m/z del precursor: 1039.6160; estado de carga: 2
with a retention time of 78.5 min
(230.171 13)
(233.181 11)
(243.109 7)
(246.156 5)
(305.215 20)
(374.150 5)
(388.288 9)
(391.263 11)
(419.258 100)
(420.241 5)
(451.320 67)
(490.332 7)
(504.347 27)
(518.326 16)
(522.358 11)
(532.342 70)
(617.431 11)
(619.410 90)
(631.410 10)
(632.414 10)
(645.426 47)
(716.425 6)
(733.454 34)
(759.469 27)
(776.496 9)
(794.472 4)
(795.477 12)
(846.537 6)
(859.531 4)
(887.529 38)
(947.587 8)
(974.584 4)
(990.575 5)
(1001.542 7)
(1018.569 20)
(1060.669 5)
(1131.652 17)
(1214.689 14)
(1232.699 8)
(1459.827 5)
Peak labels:
y1	451.320
y2	522.358
y3	619.410
y4	733.454
y5	846.537
y6	947.587
y7	1060.669
b1	419.258
b2	532.342
b3	645.426
b4	759.469
b5	887.529
b6	1018.569
b7	1131.652
b8	1232.699
b10	1459.827
y4-17	716.425
b6-17	1001.542
b8-18	1214.689
a1	391.263
a2	504.347
a3	617.431
a5	859.531
a6	990.575
internal-NQ	243.109
internal-NQM	374.150
tag ion	305.215
Match: [TMTpro]-NLINQMLTINPAK[TMTpro], confident
Monoisotopic mass: 2077.2215 Da
Matched intensity: 85%
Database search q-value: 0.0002
Precursor neutral mass: 2077.217 Da
Order taken from the database: none

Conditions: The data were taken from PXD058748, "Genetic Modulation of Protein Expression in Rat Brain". Derived from Rattus norvegicus. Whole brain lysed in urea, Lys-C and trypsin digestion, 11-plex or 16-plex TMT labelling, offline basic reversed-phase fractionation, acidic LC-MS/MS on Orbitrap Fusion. Experimental condition: material: whole brain. Enzyme: trypsin. Mass spectrometer: Orbitrap Fusion. Fragmentation method: HCD.